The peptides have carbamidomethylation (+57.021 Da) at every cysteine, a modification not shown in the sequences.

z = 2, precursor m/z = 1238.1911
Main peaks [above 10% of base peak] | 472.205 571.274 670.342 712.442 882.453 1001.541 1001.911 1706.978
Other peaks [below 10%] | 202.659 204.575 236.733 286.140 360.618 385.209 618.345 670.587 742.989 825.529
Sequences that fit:
1) VVVDADAVPLFIQLLYTGSVEVK	about even
Measured neutral mass: 2474.368 Da
Fragment matches: 286.14 is int VDA; 385.21 is int VVDA; 618.35 is y6; 670.34 is b7; 712.44 is int PLFIQL; 882.45 is y8; 1706.98 is y15

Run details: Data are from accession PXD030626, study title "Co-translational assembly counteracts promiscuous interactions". Source organism: Saccharomyces cerevisiae. Experimental condition: material: affinity pull-down eluate. Digestion enzyme: trypsin. Analysis was carried out on Orbitrap Fusion Lumos. Multiply charged fragments may be listed at their singly charged m/z, since the data were charge-deconvoluted.